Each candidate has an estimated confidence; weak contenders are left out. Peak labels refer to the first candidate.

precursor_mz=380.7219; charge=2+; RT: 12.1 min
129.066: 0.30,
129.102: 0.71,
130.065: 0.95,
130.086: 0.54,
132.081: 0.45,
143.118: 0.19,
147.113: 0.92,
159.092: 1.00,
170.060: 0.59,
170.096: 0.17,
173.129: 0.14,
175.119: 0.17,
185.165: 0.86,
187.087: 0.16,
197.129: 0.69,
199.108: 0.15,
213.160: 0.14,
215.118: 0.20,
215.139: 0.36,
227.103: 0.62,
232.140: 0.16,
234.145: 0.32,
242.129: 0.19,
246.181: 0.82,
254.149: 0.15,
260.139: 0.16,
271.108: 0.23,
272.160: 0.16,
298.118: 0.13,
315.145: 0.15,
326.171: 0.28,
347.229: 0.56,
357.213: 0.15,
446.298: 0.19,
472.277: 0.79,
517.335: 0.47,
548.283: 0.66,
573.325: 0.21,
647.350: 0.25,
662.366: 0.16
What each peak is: y(1) = 175.119 | y(2) = 232.140 | y(7) = 647.350 | b(2) = 215.139 | b(5) = 472.277 | b(2)-H2O = 197.129
Best hit: LTVGTGGR
Certainty: tentative
Lower-ranked matches: LSAEKGR - doubtful; PEVSTVK at M+1 - doubtful
The evidence is split between these peptides.
Precursor neutral mass: 759.429 Da

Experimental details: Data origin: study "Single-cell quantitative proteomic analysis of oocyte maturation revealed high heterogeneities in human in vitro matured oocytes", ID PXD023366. Organism: Homo sapiens. Sample details: material: oocyte (single cell); time: germinal vesicle stage; treatment: none (immature). Proteins were subjected to digestion with trypsin. The instrument was Q Exactive HF, and the fragmentation method was HCD.